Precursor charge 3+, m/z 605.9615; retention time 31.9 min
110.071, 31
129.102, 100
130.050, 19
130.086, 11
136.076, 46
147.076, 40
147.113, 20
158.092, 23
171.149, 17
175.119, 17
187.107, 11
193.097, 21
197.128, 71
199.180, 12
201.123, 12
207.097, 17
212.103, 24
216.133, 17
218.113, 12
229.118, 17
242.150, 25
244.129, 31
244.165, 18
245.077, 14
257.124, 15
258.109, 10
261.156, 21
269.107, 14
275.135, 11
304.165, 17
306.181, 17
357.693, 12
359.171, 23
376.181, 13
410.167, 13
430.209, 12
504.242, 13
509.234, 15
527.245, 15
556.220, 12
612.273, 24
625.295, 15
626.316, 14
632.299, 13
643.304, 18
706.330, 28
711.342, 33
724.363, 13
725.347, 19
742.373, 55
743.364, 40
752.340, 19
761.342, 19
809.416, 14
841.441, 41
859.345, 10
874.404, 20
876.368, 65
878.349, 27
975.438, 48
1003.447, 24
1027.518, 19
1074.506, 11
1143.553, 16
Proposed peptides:
1) SKPGDGTVVVDEQQDNK [near certain]
PTMs: none | Monoisotopic mass: 1814.8646 Da | Mass error: -1.1 ppm | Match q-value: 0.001 | Source protein: Sodium/potassium/calcium exchanger 1 (SLC24A1, Q28139) | Position in protein: 623-639 | Neutral mass: 1814.863 Da | Cleavage: one end was not made by the enzyme
Fragment annotation:
- y(1)-18, 129.10
- y(1)-17, 130.09
- y(1), 147.11
- b(2), 216.13
- y(2)-17, 244.13
- y(2), 261.16
- y(3), 376.18
- y(4), 504.24
- internal-PGDGTV, 527.25
- b(7)-18, 625.30
- y(5), 632.30
- b(7), 643.30
- b(8)-18, 724.36
- b(8)-17, 725.35
- b(8), 742.37
- y(6), 761.34
- b(9), 841.44
- y(7)-17, 859.35
- y(7), 876.37
- y(8), 975.44
- y(9), 1074.51

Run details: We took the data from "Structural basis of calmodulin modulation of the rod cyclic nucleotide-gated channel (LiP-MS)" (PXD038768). The analysed material came from Bos taurus. Experimental condition: material: rod outer segment membranes. Digestion of the proteins employed trypsin. Precursors were fragmented using HCD; instrument: Orbitrap Exploris 480.